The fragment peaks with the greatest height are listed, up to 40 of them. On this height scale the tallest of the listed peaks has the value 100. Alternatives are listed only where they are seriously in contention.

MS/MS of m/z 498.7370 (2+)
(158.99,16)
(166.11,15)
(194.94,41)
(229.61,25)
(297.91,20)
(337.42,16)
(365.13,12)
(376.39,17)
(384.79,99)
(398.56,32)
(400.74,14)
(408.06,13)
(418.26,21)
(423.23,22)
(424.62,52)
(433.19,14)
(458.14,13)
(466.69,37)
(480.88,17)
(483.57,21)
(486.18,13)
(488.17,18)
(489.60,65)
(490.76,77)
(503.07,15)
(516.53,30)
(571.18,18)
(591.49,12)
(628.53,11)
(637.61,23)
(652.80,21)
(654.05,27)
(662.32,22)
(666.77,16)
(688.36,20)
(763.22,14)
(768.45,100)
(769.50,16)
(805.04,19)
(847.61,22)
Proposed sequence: DLRMMISM
How sure: 0.55
Fragment annotation:
768.45  y6
384.79  y6++
516.53  b4
847.61  b7 +MIS
424.62  b7++
489.60  precursor-H2O++
769.50  y6 13C

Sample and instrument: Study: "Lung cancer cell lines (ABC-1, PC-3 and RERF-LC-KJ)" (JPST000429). The sample is from Homo sapiens. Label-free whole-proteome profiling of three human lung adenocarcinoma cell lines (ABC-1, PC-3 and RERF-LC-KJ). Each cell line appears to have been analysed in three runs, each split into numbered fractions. The sample: strain: RERF-LC-KJ; material: cells; health: lung adenocarcinoma. Proteins were proteolysed with trypsin. Peptides were fragmented with CID and the spectra were recorded on LTQ Orbitrap. Fragments were measured at unit resolution, so match them within 0.5 m/z.